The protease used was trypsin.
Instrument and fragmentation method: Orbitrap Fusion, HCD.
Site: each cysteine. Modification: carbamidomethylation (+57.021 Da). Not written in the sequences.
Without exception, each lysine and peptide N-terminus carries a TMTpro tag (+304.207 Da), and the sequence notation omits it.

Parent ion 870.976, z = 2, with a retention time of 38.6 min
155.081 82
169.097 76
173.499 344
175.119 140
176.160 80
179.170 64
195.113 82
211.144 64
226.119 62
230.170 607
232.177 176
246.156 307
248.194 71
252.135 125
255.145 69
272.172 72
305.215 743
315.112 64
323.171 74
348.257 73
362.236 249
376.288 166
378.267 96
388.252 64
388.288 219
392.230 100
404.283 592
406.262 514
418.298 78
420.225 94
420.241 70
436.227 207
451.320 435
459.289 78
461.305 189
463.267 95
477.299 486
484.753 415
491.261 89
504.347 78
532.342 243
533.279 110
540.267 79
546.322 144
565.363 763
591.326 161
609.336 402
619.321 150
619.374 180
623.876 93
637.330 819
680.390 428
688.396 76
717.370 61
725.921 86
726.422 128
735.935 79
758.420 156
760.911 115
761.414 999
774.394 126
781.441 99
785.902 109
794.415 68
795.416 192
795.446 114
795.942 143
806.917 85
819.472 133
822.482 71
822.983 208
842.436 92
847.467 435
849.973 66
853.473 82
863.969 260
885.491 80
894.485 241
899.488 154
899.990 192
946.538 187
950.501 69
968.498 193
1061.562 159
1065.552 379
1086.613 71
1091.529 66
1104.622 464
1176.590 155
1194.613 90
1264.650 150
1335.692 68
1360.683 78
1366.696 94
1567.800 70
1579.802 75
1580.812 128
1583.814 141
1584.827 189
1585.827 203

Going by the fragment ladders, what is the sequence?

Precursor m/z = 870.976, charge = 2+, neutral mass = 1739.937 Da.

y ladder, starting at 19.018 for water plus a proton, read from the C-terminus:
y1 451.320: +432.302 = K(+304.21)
y2 565.363: +114.043 = N
y3 680.390: +115.027 = D
y4 795.416: +115.026 = D
y5 894.485: +99.069 = V
y7 1104.622: +210.137 = possibly L/I + P
y8 1264.650: +160.028 = C(+57.02)
y9 1335.692: +71.042 = A
Between the last y ion and the whole peptide (MH+): 405.25 = T with the terminal +304.21

For the b series, read from the N-terminus and start from a proton (1.007):
b1 406.262: +405.255 = T with the terminal +304.21
b2 477.299: +71.037 = A
b3 637.330: +160.031 = C(+57.02)
b5 847.467: +210.137 = possibly L/I + P
b6 946.538: +99.071 = V
b7 1061.562: +115.024 = D
b8 1176.590: +115.028 = D
Last b -> MH+ - H2O (whole peptide): 546.34 = possibly K(+304.21) + N

Result: TAC[210.137]VDDNK, incomplete where a mass is shown.

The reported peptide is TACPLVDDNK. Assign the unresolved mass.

PL weighs 210.137, for the gap of 210.137.
The peptide's calculated mass is 1739.937 Da.

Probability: 99%
Fragment annotation: cleaved tag = 305.215, a1 = 378.267, b1 = 406.262, y1 = 451.320, b2-18 = 459.289, b2 = 477.299, internal PLVDD = 540.267, y2 = 565.363, a3 = 609.336, b3-18 = 619.321, b3 = 637.330, y3 = 680.390, y4 = 795.416, a5 = 819.472, b5 = 847.467, y5 = 894.485, b6 = 946.538, b7 = 1061.562, y7-18 = 1086.613, y7 = 1104.622, b8 = 1176.590, y8 = 1264.650, y9 = 1335.692